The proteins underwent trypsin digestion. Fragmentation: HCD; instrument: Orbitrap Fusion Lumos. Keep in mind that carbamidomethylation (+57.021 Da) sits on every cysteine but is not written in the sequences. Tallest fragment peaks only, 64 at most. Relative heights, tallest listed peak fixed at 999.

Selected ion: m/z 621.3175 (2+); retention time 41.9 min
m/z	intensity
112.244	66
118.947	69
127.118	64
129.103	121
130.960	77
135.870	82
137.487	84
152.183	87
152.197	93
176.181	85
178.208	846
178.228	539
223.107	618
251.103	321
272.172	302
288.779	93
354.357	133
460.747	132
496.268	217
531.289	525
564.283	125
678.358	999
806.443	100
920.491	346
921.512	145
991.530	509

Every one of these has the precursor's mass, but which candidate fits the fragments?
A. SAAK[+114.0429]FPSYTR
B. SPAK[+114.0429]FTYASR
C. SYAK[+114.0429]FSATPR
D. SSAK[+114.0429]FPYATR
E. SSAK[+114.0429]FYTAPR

Option: C; peptide: SYAK[+114.0429]FSATPR. Number of matched b and y ions: 0 for A, 0 for B, 9 for C, 0 for D and 1 for E.

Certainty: secure, 99%
Fragment matches: 678.358 y6, 223.107 a2, 531.289 y5, 991.530 y8, 920.491 y7, 251.103 b2, 272.172 y2, 496.268 y8 2+, 460.747 y7 2+, 564.283 b4